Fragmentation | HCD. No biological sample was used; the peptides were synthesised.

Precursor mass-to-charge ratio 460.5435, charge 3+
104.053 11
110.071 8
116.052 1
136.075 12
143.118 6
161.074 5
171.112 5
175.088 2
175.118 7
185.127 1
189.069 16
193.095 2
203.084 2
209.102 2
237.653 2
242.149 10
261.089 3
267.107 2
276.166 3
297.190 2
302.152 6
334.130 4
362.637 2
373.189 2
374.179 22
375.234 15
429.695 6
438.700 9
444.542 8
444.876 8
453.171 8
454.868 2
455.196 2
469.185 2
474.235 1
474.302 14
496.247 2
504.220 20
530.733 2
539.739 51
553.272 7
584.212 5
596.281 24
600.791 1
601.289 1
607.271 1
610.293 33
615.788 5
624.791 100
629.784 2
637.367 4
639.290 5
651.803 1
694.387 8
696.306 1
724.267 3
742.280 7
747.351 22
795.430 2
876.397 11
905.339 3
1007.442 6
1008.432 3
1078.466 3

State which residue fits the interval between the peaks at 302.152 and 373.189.
Taking the difference yields 71.037, in agreement with alanine (A), residue mass 71.037.

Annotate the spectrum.
y1 +R = 175.118 | y4 +SYA = 496.247 | y5 +G = 553.272 | y6 +G = 610.293 | y7 +H = 747.351 | y7++ = 374.179 | y8 +E = 876.397 | y8++ = 438.700 | y9 +M = 1007.442 | y9++ = 504.220 | y10 +A = 1078.466 | y10++ = 539.739 | y11++ +L = 596.281 | y12++ +G = 624.791 | b2 +MG = 189.069 | b3 +L = 302.152 | b4 +A = 373.189 | y8-H2O++ = 429.695 | y10-H2O++ = 530.733 | y12-H2O++ = 615.788 | a2 = 161.074 | parent-NH3+++ = 454.868 | internal GL-CO = 143.118 | internal GL = 171.112 | internal AM-CO = 175.088 | internal LA = 185.127 | internal AM = 203.084 | internal GLA = 242.149 | internal ME = 261.089 | internal EH = 267.107 | internal AMEH = 469.185 | imm. M = 104.053 | imm. H = 110.071 | imm. Y = 136.075

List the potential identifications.
#1 MGLAMEHGGSYAR, probability 99%

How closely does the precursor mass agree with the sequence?
The deviation from the calculated m/z of 460.5447 is -2.5 ppm.

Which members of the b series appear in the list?
b2, b3 and b4.